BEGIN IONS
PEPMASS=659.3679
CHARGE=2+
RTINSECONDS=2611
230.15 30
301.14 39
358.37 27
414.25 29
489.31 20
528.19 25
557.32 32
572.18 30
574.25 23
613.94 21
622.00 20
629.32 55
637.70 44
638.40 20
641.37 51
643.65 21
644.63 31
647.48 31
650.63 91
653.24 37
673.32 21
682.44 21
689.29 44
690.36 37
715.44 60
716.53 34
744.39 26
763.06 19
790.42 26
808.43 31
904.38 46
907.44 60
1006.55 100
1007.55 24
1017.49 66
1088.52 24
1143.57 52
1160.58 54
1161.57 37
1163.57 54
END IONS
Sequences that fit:
- [+229.1629]-ALC[+57.0215]AYVVHR - 99%
Chemical formula: C56[13C]4H97N16[15N]O14S; Precursor error: -1.0 ppm; Cleavages seen: 8 of 8; Precursor neutral mass: 1316.721 Da; Order not fixed by the main ion series: none
Fragment matches:
301.14: b1
414.25: b2
574.25: b3
650.63: p-H2O^2+
673.32: y5
744.39: y6
790.42: b5-H2O
808.43: b5
904.38: y7
907.44: b6
1006.55: b7
1007.55: b7 13C
1017.49: y8
1143.57: b8

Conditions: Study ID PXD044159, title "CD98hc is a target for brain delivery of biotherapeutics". The sample is from Homo sapiens. Enzyme used for proteolysis: trypsin. Mass spectrometer Orbitrap Fusion, fragmentation CID. Fragment tolerance: 0.5 m/z.